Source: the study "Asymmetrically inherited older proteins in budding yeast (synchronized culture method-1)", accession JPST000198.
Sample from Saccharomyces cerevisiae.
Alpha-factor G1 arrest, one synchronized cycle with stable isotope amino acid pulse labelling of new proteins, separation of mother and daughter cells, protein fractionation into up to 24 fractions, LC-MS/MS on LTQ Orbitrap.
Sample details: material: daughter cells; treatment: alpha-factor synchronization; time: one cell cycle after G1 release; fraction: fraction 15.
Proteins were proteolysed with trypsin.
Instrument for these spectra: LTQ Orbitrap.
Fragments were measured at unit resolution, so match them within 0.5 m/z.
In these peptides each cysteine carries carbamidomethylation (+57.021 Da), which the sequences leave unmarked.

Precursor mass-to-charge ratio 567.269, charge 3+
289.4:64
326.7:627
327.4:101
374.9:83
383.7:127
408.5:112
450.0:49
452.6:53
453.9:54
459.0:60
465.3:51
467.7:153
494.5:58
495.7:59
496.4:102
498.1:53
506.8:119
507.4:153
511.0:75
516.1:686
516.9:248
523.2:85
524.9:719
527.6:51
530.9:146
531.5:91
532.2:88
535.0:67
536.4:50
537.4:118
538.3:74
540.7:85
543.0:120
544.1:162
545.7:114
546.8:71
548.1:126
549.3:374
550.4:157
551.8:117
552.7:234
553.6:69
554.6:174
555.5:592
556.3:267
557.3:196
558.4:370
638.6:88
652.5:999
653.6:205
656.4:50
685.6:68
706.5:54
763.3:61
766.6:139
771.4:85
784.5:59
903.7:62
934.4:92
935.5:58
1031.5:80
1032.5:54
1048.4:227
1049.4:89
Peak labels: y3 +LNR[Label:13C(6)] 408.5, y4 +F 555.5, y5 +P 652.5, y5++ 326.7, y6 +N 766.6, y8++ +DY 523.2, b6 656.4, b7 +D 771.4, b8 +Y 934.4, b8++ 467.7, b9 +N 1048.4, b9++ 524.9, y4-H2O 537.4, b9-NH3 1031.5, y4 13C 556.3, y5 13C 653.6, b8 13C 935.5, b9-NH3 13C 1032.5, b9 13C 1049.4
Top candidate: WHSASSDYNPFLNR[Label:13C(6)]
Confidence: strong, 90%
Modified residues: a heavy SILAC label on R14; Elemental formula: C70[13C]6H104N22O23; Theoretical neutral mass: 1698.7846 Da; Explained intensity: 46%; Bond coverage: 6 of 13; Protein: Very-long-chain enoyl-CoA reductase (TSC13, Q99190); Protein's organism: Saccharomyces cerevisiae; Observed mass: 1698.785 Da